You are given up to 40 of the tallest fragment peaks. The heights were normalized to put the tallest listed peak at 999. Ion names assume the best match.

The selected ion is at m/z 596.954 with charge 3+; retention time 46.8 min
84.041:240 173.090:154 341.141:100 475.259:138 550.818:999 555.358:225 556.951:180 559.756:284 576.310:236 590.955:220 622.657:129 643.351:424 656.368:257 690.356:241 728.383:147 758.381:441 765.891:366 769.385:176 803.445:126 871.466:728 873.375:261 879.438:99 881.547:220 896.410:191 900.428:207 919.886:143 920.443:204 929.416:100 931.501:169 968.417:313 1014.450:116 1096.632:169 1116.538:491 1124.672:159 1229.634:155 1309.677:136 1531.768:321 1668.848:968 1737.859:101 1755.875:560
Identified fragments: y4 at 475.259, y5 at 576.310, y6 at 690.356, y7 at 803.445, y8 at 931.501, y13^2 at 765.891, y12-H2O^2 at 728.383, b8-H2O at 968.417, precursor-H2O^3 at 590.955
Shortlist:
#1 EEGYEHIQLNTNSVR (very likely)
Modifications: none
Matched intensity: 18%
Bonds covered: 6 of 14
Order not shown by the fragments: G3-I7, N12-R15

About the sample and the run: This one is from Cuniculiplasma divulgatum. The study asks how the acidophilic archaeon Cuniculiplasma divulgatum responds to a short cold shock. Triplicate exponential cultures grown at 37 °C were split; one half was placed at 0 °C for 3 h while the other half stayed at 37 °C, and intracellular proteomes were compared by label-free quantification. The sample: strain: S5 (JCM 30642T); material: cells; medium: modified DSMZ medium 88. The sample was digested using trypsin.